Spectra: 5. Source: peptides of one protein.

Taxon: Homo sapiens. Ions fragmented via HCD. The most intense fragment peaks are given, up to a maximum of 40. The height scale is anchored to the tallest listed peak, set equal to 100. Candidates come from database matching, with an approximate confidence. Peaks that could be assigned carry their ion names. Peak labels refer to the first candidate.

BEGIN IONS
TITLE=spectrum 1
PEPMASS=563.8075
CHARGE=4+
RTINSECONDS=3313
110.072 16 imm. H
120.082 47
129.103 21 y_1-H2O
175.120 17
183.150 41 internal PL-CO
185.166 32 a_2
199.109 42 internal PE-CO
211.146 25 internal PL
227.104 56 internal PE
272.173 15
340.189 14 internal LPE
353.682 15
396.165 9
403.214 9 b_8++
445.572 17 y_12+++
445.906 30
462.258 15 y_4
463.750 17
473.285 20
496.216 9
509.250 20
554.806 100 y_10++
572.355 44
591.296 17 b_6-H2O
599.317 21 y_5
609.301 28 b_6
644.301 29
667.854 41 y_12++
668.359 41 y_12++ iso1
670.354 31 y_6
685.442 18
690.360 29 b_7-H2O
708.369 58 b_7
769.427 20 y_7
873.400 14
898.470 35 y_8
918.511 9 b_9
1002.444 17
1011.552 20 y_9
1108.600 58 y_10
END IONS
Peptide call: VLDGHSVPLPEPLEVAHDLSK (0.99)

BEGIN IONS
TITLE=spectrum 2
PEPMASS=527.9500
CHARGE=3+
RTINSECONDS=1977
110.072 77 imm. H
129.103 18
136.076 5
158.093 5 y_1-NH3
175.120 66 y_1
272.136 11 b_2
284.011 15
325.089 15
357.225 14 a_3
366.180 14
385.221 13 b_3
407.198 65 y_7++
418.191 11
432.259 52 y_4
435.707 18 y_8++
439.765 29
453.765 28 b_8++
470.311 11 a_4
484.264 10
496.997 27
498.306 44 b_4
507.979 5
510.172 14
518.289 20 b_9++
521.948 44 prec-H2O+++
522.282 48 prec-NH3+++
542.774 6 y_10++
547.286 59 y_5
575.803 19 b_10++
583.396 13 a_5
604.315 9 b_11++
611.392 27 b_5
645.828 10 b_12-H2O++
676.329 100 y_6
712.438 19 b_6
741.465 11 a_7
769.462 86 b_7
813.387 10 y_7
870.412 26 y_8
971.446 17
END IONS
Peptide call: RDLLLTGHEDGTVR (0.99)

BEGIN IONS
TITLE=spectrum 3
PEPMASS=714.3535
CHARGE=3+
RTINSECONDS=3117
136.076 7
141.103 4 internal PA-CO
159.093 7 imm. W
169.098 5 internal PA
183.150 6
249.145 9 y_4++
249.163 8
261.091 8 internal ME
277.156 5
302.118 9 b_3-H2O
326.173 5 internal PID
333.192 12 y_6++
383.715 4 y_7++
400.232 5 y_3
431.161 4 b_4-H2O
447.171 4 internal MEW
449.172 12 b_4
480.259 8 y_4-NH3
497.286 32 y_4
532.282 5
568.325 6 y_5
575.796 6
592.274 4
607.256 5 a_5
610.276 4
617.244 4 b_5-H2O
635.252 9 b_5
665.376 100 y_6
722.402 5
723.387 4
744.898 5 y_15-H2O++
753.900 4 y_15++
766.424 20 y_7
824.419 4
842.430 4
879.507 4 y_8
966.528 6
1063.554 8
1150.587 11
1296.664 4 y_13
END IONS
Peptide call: STMEWPIDGGTSLTPAPPQR (0.99)

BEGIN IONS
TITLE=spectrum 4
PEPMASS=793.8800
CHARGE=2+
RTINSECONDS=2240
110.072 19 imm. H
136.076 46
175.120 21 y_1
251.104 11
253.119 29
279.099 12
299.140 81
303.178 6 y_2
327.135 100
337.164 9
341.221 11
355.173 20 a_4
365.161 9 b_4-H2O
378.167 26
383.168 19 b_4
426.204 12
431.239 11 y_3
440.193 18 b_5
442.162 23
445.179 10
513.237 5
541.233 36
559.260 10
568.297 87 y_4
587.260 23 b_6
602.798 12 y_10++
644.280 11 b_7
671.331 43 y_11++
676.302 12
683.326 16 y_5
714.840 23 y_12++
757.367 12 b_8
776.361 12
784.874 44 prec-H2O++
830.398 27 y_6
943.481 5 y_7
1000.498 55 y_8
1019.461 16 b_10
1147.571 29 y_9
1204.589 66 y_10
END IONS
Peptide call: GTSHGFGLFDHQQR (0.99)

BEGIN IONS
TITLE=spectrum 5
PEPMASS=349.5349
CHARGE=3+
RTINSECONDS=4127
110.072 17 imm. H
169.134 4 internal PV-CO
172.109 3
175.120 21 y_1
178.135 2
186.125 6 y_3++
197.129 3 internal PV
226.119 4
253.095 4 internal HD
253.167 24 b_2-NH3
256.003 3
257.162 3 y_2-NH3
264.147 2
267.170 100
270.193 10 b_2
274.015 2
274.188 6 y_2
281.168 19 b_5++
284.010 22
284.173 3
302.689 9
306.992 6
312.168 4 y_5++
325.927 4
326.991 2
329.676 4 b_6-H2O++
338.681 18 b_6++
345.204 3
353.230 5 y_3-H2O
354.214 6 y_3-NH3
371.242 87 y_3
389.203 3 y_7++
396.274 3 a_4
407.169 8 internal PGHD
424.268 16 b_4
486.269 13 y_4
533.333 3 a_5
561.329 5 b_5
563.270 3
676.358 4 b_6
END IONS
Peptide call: LRPGHDPVR (0.99)

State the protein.
LLGL scribble cell polarity complex component 2 (LLGL2, Q6P1M3).

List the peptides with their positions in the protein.
LRPGHDPVR (5-13), STMEWPIDGGTSLTPAPPQR (416-435), RDLLLTGHEDGTVR (435-448), GTSHGFGLFDHQQR (606-619), VLDGHSVPLPEPLEVAHDLSK (781-801).

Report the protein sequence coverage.
Coverage by residue: 77 of 1020 (8%).